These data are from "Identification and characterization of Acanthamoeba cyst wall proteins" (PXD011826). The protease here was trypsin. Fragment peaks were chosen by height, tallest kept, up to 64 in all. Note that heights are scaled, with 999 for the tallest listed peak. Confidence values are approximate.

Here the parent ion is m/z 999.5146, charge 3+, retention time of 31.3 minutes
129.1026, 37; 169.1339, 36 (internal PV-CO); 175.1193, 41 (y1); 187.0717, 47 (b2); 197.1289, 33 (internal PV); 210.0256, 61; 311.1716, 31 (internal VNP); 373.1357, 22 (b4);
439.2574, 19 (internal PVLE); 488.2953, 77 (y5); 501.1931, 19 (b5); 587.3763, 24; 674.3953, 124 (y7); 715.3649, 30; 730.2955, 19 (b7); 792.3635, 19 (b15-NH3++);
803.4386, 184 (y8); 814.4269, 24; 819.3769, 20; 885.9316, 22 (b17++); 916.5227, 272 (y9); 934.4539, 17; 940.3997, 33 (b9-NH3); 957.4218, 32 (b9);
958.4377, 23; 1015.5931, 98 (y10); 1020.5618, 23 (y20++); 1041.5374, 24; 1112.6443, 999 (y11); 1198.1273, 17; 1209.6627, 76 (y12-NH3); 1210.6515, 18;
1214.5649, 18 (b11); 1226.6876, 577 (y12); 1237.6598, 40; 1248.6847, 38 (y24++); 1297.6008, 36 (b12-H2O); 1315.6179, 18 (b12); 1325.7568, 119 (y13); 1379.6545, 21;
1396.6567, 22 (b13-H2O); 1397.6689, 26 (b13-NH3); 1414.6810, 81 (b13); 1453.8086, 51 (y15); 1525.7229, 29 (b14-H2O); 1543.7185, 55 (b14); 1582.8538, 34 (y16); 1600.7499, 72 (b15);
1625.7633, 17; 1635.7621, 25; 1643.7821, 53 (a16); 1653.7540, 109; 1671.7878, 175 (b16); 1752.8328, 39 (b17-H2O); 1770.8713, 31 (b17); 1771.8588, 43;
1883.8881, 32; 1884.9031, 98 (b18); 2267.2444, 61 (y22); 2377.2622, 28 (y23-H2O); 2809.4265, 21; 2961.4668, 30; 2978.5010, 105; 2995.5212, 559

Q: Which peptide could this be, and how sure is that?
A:
* GEGEQTQNLKETVEGAVNPVLESVGAGKR | 99%

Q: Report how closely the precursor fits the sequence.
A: Compared with the calculated m/z (999.5143), the error amounts to +0.3 ppm.